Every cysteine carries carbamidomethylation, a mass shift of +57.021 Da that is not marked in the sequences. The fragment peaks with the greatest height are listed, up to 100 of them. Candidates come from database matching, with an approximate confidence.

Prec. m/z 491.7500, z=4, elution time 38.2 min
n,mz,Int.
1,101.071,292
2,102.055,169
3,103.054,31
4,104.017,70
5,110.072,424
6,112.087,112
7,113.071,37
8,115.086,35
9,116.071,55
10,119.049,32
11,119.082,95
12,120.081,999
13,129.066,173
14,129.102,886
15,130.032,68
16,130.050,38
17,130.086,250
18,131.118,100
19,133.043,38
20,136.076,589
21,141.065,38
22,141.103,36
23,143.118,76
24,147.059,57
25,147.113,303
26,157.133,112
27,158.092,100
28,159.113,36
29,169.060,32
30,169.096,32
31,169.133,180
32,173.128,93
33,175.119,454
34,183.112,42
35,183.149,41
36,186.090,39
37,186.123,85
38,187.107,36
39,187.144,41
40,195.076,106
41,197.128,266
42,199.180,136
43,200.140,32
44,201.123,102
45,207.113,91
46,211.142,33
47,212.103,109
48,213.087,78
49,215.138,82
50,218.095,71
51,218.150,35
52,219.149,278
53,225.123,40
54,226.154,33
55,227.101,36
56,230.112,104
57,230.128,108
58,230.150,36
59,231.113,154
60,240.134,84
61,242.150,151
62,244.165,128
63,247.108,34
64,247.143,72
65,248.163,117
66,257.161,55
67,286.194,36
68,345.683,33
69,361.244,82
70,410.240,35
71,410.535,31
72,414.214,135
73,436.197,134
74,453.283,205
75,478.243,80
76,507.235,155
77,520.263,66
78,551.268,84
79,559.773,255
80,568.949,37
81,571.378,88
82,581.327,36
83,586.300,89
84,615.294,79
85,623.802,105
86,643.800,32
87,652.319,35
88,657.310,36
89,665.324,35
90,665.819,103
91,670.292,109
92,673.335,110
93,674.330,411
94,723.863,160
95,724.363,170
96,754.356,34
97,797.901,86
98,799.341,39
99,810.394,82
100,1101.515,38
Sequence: GAIQ[Deamidated]FVTQYQHSSGQRR
Posterior probability: 0.85
Could also be: GAIQFVTQYQHSSGQRR picked at isotope +1 [0.10]
Either deamidation, or the instrument picked a heavier isotope.
Modifications: deamidation on Q4 | Chemical formula: C84H130N28O27 | Species: Homo sapiens
Peak labels for the first candidate: 175.119 y1; 345.683 y6²⁺; 414.214 y7²⁺; 478.243 y8²⁺; 559.773 y9²⁺; 623.802 y10²⁺; 674.330 y11²⁺; 723.863 y12²⁺; 129.066 b2; 242.150 b3; 158.092 y1-NH3; 586.300 y5-NH3; 673.335 y6-NH3; 810.394 y7-NH3; 1101.515 y9-NH3; 551.268 y9-NH3²⁺; 615.294 y10-NH3²⁺; 665.324 y11-H2O²⁺; 665.819 y11-NH3²⁺; 101.071 a2; 173.128 internal VT-CO; 183.112 internal VT-H2O; 201.123 internal VT; 212.103 internal TQ-H2O; 219.149 internal FV-CO; 230.112 internal TQ; 247.143 internal FV; 110.072 imm. H; 112.087 imm. R-NH3; 120.081 imm. F; 136.076 imm. Y; 724.363 y12²⁺+i

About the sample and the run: Source species: Homo sapiens. Digestion protease: trypsin. For these spectra the fragmentation method was HCD.